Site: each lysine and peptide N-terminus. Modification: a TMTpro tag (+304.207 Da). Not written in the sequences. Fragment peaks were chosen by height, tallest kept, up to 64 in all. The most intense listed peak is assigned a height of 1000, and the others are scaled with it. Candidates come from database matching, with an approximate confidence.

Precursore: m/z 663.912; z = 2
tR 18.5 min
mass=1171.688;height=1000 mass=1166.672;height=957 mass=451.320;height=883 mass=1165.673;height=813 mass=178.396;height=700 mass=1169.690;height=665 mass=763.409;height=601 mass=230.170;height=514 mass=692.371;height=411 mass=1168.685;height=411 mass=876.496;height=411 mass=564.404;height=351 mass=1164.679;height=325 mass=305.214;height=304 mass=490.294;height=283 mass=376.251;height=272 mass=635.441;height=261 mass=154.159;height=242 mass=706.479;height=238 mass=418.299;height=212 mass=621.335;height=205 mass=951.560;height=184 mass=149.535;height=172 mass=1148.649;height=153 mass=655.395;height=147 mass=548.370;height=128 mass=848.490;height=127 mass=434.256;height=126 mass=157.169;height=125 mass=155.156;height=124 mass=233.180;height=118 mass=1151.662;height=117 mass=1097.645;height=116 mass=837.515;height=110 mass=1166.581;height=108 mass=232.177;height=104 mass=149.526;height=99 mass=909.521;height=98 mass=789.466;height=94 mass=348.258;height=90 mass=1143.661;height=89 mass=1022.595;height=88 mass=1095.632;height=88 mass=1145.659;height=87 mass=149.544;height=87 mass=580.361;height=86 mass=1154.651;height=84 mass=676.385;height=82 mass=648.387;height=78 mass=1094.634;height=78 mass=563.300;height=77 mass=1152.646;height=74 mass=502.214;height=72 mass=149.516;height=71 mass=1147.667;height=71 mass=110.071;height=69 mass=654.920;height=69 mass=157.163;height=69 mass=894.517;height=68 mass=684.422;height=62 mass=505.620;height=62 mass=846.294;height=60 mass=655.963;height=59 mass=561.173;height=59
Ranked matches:
#1 ANMAALK	0.90
Modified residues: only the fixed ones; Calculated monoisotopic mass: 1325.7986 Da; Explained intensity: 33%; Cleavages seen: 6 of 6; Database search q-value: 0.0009; From protein: S-methyl-5'-thioadenosine phosphorylase (MEU1, Q07938); Protein positions: 104-110; Precursor neutral mass: 1325.809 Da; Order not fixed by the main ion series: none
Assignments:
- y1 +K, 451.320
- y2 +L, 564.404
- y3 +A, 635.441
- y4 +A, 706.479
- y5 +M, 837.515
- y6 +N, 951.560
- b1 +A, 376.251
- b2 +N, 490.294
- b3 +M, 621.335
- b4 +A, 692.371
- b5 +A, 763.409
- b6 +L, 876.496
- a1, 348.258
- parent-NH3^2, 655.395
- tag ion, 305.214

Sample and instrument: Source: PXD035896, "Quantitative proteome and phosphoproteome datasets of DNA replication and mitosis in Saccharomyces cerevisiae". The biological material was derived from Saccharomyces cerevisiae. Cells harvested by centrifugation, rinsed with 20% TCA, digested, TMT-labelled and multiplexed; proteome and phosphopeptide-enriched fractions analysed on Orbitrap Fusion Lumos and Orbitrap Eclipse. Sample conditions: strain: W303; material: cells; genotype: wild type; medium: YEPD (yeast extract, peptone, glucose); method: TMT isobaric labelling. The enzyme used for digestion was trypsin. Fragmentation technique: HCD.